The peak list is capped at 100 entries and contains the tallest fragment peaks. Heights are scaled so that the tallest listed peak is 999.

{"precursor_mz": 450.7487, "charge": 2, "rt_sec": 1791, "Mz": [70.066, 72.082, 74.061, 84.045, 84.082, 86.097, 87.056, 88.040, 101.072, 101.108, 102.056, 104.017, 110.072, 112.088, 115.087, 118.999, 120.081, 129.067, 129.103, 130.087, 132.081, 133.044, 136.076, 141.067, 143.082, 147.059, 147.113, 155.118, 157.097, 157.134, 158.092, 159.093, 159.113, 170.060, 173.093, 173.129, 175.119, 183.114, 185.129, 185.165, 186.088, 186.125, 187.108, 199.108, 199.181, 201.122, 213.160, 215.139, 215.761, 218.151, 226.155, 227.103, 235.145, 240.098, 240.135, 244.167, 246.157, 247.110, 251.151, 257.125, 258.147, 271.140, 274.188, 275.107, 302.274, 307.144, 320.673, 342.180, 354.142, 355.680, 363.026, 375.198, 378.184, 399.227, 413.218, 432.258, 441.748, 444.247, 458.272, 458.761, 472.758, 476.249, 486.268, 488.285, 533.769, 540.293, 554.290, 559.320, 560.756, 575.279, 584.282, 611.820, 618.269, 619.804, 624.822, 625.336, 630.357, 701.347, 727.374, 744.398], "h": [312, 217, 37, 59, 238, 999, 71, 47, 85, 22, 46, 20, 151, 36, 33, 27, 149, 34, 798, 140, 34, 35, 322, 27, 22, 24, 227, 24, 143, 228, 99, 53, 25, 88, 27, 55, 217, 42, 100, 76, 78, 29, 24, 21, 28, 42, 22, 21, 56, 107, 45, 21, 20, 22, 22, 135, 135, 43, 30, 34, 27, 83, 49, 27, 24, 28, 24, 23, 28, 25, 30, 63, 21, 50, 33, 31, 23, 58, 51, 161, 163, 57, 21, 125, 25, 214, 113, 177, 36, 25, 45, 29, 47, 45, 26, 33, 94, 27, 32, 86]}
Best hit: GVNAALEAR
Confidence: 0.99
Modifications: none | Elemental formula: C37H65N13O13 | Monoisotopic mass: 899.4825 Da | Bonds covered: 7 of 8 | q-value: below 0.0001 | Source protein: Ribosome maturation factor RimP N-terminal domain-containing protein (Esi_0159_0058, D7FLF3) | Residues: 258-266 | Species: Ectocarpus siliculosus | Observed mass: 899.483 Da
Annotated peaks: y1 (175.119) | y2 (246.157) | y3 (375.198) | y4 (488.285) | y5 (559.320) | y6 (630.357) | y7 (744.398) | b2 (157.097) | b3 (271.140) | b4 (342.180) | b5 (413.218) | y1-NH3 (158.092) | y7-NH3 (727.374) | a2 (129.103) | prec-H2O++ (441.748) | internal NAA (257.125) | imm(V) (72.082) | imm(E-H2O) (84.045) | imm(L/I) (86.097) | imm(N) (87.056) | imm(E) (102.056) | imm(R-NH3) (112.088)

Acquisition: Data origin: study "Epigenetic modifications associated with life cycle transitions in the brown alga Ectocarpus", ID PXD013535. organism=Ectocarpus siliculosus. Recorded for this sample: strain: Ec32; material: histones from isolated nuclei; extract: acid-extracted histones, SDS-PAGE gel band, protease digest. Enzyme used for proteolysis: trypsin. Note that the data were acquired on Q Exactive HF-X with HCD fragmentation.